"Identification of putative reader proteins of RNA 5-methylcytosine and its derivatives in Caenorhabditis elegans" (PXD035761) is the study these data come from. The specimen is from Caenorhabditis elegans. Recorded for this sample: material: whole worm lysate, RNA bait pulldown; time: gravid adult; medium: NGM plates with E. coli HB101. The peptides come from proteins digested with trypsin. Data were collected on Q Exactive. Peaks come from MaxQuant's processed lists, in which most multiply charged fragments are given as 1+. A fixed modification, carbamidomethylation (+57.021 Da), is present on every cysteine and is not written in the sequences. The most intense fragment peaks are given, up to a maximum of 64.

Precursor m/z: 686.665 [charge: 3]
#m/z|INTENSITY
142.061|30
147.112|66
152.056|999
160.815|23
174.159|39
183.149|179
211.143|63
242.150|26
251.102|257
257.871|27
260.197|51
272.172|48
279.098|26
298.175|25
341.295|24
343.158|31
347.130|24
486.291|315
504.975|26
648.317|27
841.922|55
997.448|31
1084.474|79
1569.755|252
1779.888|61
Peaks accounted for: 147.112 = y1, 251.102 = a2, 260.197 = y2, 279.098 = b2, 298.175 = int. PLS, 343.158 = int. NEV, 486.291 = y4, 841.922 = y14^2+, 1569.755 = y13, 1779.888 = y15
Best candidate: DYPLSGYNEVRYDPELK [strong]
Chemical formula: C93H136N22O31 | Monoisotopic mass: 2056.9742 Da | Matched intensity: 41% | Backbone bonds with an ion: 6 of 16 | From protein: NADH dehydrogenase [ubiquinone] iron-sulfur protein 3, mitochondrial (nuo-2, Q86NC2) | Location: 198-214 | Observed mass: 2056.973 Da | Residues the ladder does not order: D1-Y2, S5-D13, P14-E15